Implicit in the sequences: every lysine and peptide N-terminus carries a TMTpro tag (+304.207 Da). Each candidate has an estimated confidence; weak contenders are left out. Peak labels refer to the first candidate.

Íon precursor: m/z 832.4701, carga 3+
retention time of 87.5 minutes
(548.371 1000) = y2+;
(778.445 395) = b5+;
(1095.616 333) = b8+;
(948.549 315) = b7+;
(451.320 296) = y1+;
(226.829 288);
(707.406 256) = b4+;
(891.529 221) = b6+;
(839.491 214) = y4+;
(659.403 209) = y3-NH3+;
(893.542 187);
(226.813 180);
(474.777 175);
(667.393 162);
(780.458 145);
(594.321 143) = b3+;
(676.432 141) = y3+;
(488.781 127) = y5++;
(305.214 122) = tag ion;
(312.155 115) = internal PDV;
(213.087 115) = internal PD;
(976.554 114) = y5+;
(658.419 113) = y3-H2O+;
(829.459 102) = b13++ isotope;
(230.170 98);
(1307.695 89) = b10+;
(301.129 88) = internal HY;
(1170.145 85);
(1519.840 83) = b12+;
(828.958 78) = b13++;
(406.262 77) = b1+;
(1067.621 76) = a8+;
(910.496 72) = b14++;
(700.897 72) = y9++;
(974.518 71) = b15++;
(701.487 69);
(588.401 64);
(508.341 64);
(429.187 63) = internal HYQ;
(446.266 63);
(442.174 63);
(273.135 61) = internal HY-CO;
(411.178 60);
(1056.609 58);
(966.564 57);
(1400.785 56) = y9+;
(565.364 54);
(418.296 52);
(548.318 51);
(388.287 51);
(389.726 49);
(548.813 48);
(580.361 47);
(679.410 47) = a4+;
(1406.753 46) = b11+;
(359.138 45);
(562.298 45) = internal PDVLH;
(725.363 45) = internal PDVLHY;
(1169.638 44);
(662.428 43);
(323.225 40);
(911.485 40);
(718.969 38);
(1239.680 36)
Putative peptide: TGMLALGFPDVLHYQPK
Confidence: almost certain, 99%
PTMs: only the fixed ones; Elemental formula: C104[13C]14H185N23[15N]4O29S; Monoisotopic mass: 2494.3903 Da; Source protein: Single-stranded-DNA-specific exonuclease RecJ (recJ, Q6MKZ4); Species: Bdellovibrio bacteriovorus; Stretches of unproven order: G2-M3, P9-D10

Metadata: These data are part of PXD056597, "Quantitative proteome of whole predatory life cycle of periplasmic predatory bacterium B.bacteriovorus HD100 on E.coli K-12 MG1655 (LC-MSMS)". The sample derives from Bdellovibrio bacteriovorus HD100. Sample details: strain: HD100 and K-12 MG1655; material: cell pellet; genotype: wild type; medium: Ca/HEPES buffer. The digest was prepared with trypsin. Spectrometer: Orbitrap Fusion Lumos.